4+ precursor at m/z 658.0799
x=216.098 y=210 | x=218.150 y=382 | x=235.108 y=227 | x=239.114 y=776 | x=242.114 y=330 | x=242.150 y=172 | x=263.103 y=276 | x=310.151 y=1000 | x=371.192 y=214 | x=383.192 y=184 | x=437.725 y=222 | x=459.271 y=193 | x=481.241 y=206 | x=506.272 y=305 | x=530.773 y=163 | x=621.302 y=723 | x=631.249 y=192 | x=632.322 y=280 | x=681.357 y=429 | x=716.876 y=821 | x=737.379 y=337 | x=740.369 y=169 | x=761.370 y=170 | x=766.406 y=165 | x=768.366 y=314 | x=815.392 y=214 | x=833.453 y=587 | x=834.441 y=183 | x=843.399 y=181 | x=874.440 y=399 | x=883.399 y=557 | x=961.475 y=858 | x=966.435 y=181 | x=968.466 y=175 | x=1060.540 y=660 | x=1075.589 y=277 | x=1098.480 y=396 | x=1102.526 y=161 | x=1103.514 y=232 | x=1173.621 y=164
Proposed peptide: not identified
Precursor neutral mass: 2628.290 Da

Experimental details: Proteins were proteolysed with trypsin. These are HCD spectra acquired on Q Exactive HF.